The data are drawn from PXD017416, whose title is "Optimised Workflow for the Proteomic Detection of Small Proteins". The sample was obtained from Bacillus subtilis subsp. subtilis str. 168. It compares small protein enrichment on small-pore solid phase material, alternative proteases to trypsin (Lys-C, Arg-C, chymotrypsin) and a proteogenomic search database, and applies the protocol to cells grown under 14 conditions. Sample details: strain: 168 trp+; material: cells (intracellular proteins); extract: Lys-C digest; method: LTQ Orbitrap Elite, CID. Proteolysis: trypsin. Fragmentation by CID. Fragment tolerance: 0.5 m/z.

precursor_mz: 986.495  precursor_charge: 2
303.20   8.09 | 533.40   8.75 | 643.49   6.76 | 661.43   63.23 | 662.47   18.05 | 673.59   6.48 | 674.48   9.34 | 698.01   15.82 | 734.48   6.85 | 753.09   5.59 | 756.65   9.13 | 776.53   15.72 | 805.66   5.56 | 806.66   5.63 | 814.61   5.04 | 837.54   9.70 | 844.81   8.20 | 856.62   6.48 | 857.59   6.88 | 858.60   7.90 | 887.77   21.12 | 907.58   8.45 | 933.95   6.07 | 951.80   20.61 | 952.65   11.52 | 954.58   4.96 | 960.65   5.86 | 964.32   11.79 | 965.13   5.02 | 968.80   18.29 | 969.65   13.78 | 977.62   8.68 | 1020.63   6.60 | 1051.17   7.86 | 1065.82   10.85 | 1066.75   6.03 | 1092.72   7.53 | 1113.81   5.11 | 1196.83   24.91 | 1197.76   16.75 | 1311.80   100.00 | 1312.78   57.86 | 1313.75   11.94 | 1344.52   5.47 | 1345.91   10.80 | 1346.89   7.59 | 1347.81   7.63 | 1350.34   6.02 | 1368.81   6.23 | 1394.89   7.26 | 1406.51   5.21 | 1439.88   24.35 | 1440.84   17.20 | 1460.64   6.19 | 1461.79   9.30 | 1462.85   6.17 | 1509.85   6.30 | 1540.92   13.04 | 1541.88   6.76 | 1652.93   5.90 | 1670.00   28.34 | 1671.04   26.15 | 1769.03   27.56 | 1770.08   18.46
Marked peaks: none
Proposed sequence: none found
Precursor neutral mass: 1970.975 Da